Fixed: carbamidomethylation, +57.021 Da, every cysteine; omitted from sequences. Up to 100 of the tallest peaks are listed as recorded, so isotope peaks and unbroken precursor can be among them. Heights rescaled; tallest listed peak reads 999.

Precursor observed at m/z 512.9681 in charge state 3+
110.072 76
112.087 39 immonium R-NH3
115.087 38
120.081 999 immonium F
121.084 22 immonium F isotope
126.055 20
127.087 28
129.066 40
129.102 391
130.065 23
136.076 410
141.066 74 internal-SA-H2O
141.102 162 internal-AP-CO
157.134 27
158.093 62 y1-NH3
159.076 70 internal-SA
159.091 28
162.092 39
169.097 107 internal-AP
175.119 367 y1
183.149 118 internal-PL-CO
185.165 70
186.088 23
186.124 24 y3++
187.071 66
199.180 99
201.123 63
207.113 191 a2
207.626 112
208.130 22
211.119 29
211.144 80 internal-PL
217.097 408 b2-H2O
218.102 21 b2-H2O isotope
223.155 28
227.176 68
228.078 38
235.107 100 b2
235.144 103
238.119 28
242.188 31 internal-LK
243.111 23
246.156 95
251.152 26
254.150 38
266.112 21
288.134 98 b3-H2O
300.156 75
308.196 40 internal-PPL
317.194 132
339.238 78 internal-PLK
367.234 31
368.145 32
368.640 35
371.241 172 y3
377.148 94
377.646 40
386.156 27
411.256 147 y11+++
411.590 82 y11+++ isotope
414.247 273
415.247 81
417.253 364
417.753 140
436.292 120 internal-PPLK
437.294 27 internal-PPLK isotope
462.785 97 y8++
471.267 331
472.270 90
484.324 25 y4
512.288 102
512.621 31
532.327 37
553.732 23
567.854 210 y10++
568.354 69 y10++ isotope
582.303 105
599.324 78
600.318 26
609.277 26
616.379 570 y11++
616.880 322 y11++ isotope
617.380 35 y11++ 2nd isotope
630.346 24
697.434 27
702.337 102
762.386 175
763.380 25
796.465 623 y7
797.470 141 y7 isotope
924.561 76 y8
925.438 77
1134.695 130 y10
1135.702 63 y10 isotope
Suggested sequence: FSAPPLKPSQIPVR, probability 99%
Modifications: none; Molecular formula: C72H117N19O18; Calculated mass: 1535.8824 Da; Precursor error: +0.0 ppm; Bond coverage: 8 of 13; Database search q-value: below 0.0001; Measured neutral mass: 1535.882 Da; Residues whose order the peaks leave open: F1-S2, P5-L6, P8-Q10, P12-V13

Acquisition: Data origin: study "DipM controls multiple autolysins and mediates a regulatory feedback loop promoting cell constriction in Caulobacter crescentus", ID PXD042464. The sample analysed here came from Caulobacter vibrioides. Conditions of this sample: strain: NA1000 derivative; material: cells; extract: anti-FLAG co-immunoprecipitation after formaldehyde crosslinking. For digestion, trypsin was used. Instrument: Q Exactive Plus, HCD.